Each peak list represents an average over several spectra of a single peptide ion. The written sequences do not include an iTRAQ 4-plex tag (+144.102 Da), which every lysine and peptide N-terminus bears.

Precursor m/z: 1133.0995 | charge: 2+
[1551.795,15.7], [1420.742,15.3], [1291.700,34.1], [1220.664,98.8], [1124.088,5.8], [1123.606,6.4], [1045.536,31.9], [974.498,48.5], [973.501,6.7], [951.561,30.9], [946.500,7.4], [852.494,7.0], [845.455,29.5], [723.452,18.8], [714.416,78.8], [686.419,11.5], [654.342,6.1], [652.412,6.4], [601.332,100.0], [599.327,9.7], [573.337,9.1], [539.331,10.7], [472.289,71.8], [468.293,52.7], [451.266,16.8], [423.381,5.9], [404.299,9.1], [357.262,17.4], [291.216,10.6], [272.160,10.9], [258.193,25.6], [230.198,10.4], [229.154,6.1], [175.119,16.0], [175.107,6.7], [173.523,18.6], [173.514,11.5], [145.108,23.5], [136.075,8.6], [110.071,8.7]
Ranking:
1. LVDELMEAPGDVEALAPPVR 0.99
Chemical formula: C97[13C]3H165N24[15N]O32S
Matched intensity: 87%
Cleavages seen: 16 of 19
Fragment ions:
145.108  cleaved tag
175.119  y1
230.198  a1
258.193  b1
357.262  b2
451.266  y4-NH3
468.293  y4
472.289  b3
539.331  y5
573.337  a4
601.332  b4
652.412  y6
686.419  a5
714.416  b5
723.452  y7
845.455  b6
852.494  y8
946.500  a7
951.561  y9
974.498  b7
1045.536  b8
1123.606  y11
1124.088  p-H2O++
1220.664  y12
1291.700  y13
1420.742  y14
1551.795  y15

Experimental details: Taxon: Plasmodium falciparum. Note that fragmentation was by HCD.